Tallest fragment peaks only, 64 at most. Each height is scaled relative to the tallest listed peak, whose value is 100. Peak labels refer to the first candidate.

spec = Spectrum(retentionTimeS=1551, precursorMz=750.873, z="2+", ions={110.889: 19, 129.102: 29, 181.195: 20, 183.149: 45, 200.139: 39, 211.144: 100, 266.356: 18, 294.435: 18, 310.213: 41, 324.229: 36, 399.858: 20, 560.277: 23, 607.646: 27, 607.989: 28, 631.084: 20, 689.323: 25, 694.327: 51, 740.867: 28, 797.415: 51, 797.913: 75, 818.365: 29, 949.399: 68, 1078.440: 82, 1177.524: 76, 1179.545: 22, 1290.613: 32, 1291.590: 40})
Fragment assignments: 211.144 [b2]; 1078.440 [y9]; 1177.524 [y10]; 949.399 [y8]; 694.327 [y12^2]; 183.149 [a2]; 310.213 [internal PLV]; 324.229 [b3]; 1290.613 [y11]; 818.365 [y7]; 689.323 [y6]; 560.277 [y5]
Top hit: LPLVEMEEANEAR, 0.99
Modified residues: none
Formula: C63H105N17O23S
Theoretical neutral mass: 1499.7290 Da
Explained intensity: 57%
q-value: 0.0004
From protein: 4-hydroxy-tetrahydrodipicolinate synthase (dapA, A0A4P9CCX2)
Measured neutral mass: 1499.731 Da
Order taken from the database: A9-R13

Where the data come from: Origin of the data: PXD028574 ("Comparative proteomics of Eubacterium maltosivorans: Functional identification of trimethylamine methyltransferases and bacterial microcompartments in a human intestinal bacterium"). Sample species: Eubacterium maltosivorans. Conditions of this sample: material: cells; medium: basal medium with 2.5 g/L peptone and 2.5 g/L yeast extract; time: late exponential phase. The peptides result from digestion with trypsin. For these measurements the instrument was Orbitrap Exploris 480 and fragmentation was done by HCD.